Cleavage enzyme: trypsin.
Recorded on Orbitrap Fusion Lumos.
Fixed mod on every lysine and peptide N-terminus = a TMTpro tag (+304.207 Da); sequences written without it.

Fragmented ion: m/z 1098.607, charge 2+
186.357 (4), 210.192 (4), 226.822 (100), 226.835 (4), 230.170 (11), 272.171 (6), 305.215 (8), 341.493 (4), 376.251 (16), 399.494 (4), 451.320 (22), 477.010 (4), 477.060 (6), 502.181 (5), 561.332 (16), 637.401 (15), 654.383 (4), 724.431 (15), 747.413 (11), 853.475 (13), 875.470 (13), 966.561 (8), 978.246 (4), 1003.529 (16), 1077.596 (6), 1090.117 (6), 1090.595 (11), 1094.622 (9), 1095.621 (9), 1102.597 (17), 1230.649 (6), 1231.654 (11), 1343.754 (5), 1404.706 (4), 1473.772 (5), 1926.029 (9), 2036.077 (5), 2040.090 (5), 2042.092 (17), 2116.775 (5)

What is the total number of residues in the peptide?
13 residues.

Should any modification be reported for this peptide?
No, none.

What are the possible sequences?
1) AGQWQQVQLESWK: 99%

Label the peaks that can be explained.
m/z 305.215: cleaved tag
m/z 376.251: b1
m/z 451.320: y1
m/z 561.332: b3
m/z 637.401: y2
m/z 724.431: y3
m/z 747.413: b4
m/z 853.475: y4
m/z 875.470: b5
m/z 966.561: y5
m/z 1003.529: b6
m/z 1077.596: y6-NH3
m/z 1094.622: y6
m/z 1095.621: y6 isotope
m/z 1102.597: b7
m/z 1230.649: b8

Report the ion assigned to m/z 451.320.
m/z 451.320, ion y1, the last residue (K), charge 1+.

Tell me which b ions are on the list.
b1, b3, b4, b5, b6, b7 and b8.

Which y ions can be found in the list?
y1, y2, y3, y4, y5 and y6.

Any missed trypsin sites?
It has none.